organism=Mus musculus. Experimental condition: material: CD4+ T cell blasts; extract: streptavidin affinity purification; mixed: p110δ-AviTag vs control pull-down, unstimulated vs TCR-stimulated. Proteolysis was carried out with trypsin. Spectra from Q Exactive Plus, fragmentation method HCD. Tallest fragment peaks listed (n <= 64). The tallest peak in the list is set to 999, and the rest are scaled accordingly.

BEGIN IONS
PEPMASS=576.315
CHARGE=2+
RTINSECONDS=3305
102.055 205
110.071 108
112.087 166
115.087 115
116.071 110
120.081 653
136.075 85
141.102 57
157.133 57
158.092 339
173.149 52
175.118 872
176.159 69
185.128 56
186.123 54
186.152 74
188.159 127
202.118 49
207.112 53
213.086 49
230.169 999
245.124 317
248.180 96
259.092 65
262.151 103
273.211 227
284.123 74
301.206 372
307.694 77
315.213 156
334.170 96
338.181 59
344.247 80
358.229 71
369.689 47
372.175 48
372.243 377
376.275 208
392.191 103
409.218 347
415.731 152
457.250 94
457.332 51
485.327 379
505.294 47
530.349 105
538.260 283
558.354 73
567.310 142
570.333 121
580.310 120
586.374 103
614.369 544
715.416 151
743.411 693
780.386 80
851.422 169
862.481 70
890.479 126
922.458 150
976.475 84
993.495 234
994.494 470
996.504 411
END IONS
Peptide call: [TMT6plex]-AALEEFSR - 0.99
Mods: a TMT 6/10/11-plex tag on the N-terminus; Formula: C48[13C]4H83N12[15N]O16; Monoisotopic mass: 1150.6185 Da; Explained intensity: 67%; Protein: SWI/SNF complex subunit SMARCC1 (Smarcc1, P97496)
Interpreted peaks:
tag ion 230.169
y1 175.118
b5 743.411
imm(F) 120.081
b4 614.369
b3 485.327
b2 372.243
b1 301.206
y3 409.218
y1-NH3 158.092
y2-NH3 245.124
y4 538.260
a1 273.211
imm(E) 102.055
y7 851.422
imm(R-NH3) 112.087
a5 715.416
prec-H2O++ 567.310
b6 890.479
y3-NH3 392.191
y2 262.151
a4 586.374
a2 344.247
y6 780.386
a6 862.481
internal EE 259.092
internal AL-CO 157.133
internal AL 185.128
a3 457.332
internal LEE 372.175